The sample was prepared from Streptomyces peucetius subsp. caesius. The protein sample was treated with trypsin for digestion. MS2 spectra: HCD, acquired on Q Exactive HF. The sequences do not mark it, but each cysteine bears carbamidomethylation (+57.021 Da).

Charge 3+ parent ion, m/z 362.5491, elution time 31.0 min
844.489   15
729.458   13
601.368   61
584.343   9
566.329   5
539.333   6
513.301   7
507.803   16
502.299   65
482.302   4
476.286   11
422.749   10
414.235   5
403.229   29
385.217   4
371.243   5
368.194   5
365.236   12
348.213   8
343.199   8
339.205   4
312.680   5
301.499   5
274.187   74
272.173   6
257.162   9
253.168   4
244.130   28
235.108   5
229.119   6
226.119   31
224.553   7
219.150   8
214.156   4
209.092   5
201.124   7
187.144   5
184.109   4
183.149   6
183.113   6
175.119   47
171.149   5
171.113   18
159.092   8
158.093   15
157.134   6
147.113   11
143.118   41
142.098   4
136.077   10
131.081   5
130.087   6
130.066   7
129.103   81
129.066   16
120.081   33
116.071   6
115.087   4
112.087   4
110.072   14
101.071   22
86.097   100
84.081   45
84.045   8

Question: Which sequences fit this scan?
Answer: {"AGLDKVVEVR": 0.99}

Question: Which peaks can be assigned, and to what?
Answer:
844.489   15 [y7]
729.458   13 [y6]
601.368   61 [y5]
584.343   9 [b6]
566.329   5 [b6-H2O]
539.333   6 [?]
513.301   7 [?]
507.803   16 [y9^2+]
502.299   65 [y4]
482.302   4 [?]
476.286   11 [?]
422.749   10 [y7^2+]
414.235   5 [y7-NH3^2+]
403.229   29 [y3]
385.217   4 [y3-H2O]
371.243   5 [?]
368.194   5 [?]
365.236   12 [y6^2+]
348.213   8 [?]
343.199   8 [int. DKV]
339.205   4 [?]
312.680   5 [?]
301.499   5 [?]
274.187   74 [y2]
272.173   6 [?]
257.162   9 [y2-NH3]
253.168   4 [?]
244.130   28 [int. DK]
235.108   5 [?]
229.119   6 [int. LD]
226.119   31 [?]
224.553   7 [?]
219.150   8 [?]
214.156   4 [a3]
209.092   5 [?]
201.124   7 [int. LD-CO]
187.144   5 [?]
184.109   4 [?]
183.149   6 [?]
183.113   6 [?]
175.119   47 [y1]
171.149   5 [?]
171.113   18 [int. GL]
159.092   8 [?]
158.093   15 [y1-NH3]
157.134   6 [?]
147.113   11 [?]
143.118   41 [int. GL-CO]
142.098   4 [?]
136.077   10 [?]
131.081   5 [?]
130.087   6 [?]
130.066   7 [?]
129.103   81 [?]
129.066   16 [b2]
120.081   33 [?]
116.071   6 [?]
115.087   4 [?]
112.087   4 [imm. R-NH3]
110.072   14 [?]
101.071   22 [a2]
86.097   100 [imm. L/I]
84.081   45 [imm. K-NH3]
84.045   8 [imm. E-H2O]